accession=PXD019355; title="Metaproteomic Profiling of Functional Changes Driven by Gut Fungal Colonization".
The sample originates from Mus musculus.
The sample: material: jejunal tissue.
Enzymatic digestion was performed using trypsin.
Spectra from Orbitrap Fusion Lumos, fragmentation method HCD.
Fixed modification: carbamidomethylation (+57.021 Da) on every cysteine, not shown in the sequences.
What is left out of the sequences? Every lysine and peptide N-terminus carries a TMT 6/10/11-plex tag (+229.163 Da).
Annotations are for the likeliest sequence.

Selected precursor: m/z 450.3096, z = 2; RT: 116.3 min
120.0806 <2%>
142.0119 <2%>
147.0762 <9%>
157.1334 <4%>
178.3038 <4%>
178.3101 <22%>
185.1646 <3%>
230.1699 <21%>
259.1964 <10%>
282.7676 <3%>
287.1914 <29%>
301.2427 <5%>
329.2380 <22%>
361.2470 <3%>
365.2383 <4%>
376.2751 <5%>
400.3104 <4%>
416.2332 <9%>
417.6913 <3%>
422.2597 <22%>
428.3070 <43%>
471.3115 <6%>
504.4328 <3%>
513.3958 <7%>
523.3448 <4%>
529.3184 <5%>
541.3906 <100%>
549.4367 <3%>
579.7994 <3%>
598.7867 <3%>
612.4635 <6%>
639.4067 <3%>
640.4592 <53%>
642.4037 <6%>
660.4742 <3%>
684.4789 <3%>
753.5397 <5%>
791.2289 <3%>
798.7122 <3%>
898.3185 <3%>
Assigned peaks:
147.0762: y2
329.2380: b1
428.3070: b2
541.3906: b3
640.4592: b4
753.5397: b5
301.2427: a1
400.3104: a2
513.3958: a3
612.4635: a4
230.1699: cleaved tag
Suggested sequence: VVLVLAG [90%]
Modifications: only the fixed ones
Calculated mass: 898.6054 Da
Error: -0.9 ppm
Cleavages seen: 5 of 6
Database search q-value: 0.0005
Order not fixed by the main ion series: A6-G7